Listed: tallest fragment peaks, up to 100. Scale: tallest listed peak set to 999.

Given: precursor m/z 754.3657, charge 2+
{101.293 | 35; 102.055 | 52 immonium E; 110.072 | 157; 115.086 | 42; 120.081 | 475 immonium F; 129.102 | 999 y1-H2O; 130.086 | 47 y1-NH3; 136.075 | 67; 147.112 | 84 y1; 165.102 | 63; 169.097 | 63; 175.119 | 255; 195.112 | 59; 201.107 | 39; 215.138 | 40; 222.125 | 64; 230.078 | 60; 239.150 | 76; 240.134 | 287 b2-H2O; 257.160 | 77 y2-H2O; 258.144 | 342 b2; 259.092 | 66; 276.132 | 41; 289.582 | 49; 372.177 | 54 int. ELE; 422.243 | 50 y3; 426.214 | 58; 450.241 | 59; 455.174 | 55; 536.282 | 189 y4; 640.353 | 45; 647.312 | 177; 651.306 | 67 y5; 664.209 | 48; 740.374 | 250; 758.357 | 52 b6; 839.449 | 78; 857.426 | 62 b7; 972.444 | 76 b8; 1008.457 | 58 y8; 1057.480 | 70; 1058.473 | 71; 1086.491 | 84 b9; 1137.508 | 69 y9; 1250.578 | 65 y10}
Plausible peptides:
* KELEEEVN(deam)NFQK, probability 99%
Modified residues: deamidation on N8; Molecular formula: C65H102N16O25; Precursor error: -2.2 ppm; Intensity explained: 60%; Source protein: Septin-11 (SEPTIN11, Q9NVA2); Protein's organism: Homo sapiens; Neutral mass: 1506.717 Da; Order not shown by the fragments: K1-E2, F10-Q11

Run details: Material from Homo sapiens was analysed. The sample: material: fibroblast cells; treatment: interleukin 1-beta; extract: nuclear protein fraction; method: data-dependent LC-MS/MS, Q Exactive, label-free. enzyme=trypsin. Fragmentation used: HCD.